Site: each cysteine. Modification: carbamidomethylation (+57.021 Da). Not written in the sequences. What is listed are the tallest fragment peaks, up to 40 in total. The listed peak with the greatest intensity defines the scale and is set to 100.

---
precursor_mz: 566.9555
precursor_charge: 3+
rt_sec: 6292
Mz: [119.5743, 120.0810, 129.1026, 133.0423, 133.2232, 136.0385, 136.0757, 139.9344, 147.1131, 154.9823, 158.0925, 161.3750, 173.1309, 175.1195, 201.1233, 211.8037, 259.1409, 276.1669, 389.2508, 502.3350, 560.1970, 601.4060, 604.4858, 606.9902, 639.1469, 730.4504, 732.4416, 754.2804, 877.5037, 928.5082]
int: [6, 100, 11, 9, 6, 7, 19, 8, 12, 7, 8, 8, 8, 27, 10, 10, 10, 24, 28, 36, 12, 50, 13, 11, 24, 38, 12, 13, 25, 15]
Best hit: LCCGLSMFEVILTR, confident
PTMs: only the fixed ones; Chemical formula: C73H123N19O21S3; Precursor error: +8.4 ppm; Share of listed intensity explained: 64%; Bond coverage: 7 of 13; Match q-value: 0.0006
Fragment ions: 120.08: F immonium | 133.04: C(cam) immonium | 158.09: y1-NH3+ | 175.12: y1+ | 201.12: internal-LS | 259.14: y2-NH3+ | 276.17: y2+ | 389.25: y3+ | 502.34: y4+ | 601.41: y5+ | 730.45: y6+ | 877.50: y7+

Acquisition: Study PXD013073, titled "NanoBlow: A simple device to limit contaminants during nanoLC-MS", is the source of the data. Organism of origin: Mus musculus. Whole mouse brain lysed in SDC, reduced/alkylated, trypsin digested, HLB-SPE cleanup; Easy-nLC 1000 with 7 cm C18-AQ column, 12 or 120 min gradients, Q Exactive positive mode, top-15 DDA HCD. Digest: trypsin. Fragmentation by HCD; spectra measured on Q Exactive.